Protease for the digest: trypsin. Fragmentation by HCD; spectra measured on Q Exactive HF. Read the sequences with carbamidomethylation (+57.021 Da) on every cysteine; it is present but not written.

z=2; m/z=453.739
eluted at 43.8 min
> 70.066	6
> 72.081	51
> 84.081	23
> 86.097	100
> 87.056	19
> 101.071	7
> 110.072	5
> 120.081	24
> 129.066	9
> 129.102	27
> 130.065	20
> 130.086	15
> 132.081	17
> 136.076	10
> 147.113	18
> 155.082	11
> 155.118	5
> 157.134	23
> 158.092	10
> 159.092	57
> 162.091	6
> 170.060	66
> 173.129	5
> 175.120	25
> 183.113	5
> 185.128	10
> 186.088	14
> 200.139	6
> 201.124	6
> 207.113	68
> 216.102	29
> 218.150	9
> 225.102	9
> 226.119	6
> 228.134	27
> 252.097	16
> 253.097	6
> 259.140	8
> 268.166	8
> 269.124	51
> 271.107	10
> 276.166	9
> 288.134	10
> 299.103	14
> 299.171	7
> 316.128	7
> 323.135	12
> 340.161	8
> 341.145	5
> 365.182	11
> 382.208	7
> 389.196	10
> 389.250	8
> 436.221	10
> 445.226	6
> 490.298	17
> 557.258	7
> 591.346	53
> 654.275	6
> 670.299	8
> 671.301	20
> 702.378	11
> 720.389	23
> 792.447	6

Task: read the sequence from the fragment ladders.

Precursor record: m/z 453.739 | charge 2+ | neutral mass 905.463 Da.

y ladder as read from the C-terminus, with water plus a proton (19.018) as the base:
y1 175.120: +156.102 = R
y2 276.166: +101.046 = T
y3 389.250: +113.084 = L/I
y4 490.298: +101.048 = T
y5 591.346: +101.048 = T
y6 720.389: +129.043 = E
What remains between the final y ion and the whole peptide (MH+)? 186.08 = W

WETTITR is the matched peptide, and its calculated mass is 905.461 Da. Caveat: nothing in these steps tells L from I.

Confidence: 0.99
Peak identities:
86.097 → imm(L/I)
159.092 → imm(W)
591.346 → y5
175.120 → y1
720.389 → y6
490.298 → y4
702.378 → y6-H2O
158.092 → y1-NH3
288.134 → a2
276.166 → y2
259.140 → y2-NH3
389.250 → y3
316.128 → b2
445.226 → parent-NH3 2+